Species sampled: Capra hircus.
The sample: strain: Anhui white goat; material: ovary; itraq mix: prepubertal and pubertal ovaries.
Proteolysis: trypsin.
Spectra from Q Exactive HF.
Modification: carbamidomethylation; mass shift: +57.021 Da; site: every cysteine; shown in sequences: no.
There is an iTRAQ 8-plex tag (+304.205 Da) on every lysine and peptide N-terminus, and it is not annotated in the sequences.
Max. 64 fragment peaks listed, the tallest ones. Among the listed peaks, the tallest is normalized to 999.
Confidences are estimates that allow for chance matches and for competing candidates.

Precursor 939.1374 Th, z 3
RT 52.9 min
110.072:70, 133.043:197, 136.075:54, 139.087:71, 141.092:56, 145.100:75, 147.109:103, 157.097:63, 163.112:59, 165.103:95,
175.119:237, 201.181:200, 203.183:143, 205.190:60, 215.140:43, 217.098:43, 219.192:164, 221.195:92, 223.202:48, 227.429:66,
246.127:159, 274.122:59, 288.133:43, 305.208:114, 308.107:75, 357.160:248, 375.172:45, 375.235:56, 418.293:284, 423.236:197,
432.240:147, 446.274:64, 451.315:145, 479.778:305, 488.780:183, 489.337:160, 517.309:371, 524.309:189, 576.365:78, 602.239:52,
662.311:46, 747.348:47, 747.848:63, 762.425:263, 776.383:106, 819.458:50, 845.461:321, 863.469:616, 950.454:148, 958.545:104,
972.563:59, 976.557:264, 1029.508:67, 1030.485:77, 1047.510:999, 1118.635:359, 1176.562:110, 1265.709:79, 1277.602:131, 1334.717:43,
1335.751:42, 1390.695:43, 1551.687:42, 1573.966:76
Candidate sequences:
- LASGETIAAFCLTEPSSGSDAASIR, very high, 99%
Mods: only the fixed ones
Formula: C112[13C]7H195N32[15N]O43S
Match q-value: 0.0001
Source protein: Very long-chain specific acyl-CoA dehydrogenase, mitochondrial (ACADVL, A0A452G2D9)
Residues: 205-229
Organism: Capra hircus
Measured neutral mass: 2814.390 Da
Residues whose order the peaks leave open: G4-E5, G18-D20, S23-I24
Peak assignments: 175.119: y1+, 375.235: y3+, 446.274: y4+, 517.309: y5+, 776.383: y8+, 950.454: y10+, 1047.510: y11+, 1176.562: y12+, 1277.602: y13+, 1390.695: y14+, 418.293: b1+, 489.337: b2+, 576.365: b3+, 762.425: b5+, 863.469: b6+, 976.557: b7+, 1118.635: b9+, 1265.709: b10+, 1029.508: y11-H2O+, 1030.485: y11-NH3+, 845.461: b6-H2O+, 958.545: b7-H2O+, 215.140: internal TI, 246.127: internal CL-CO, 274.122: internal CL, 308.107: internal FC, 357.160: internal CLT-H2O, 375.172: internal CLT, 133.043: immonium C(cam)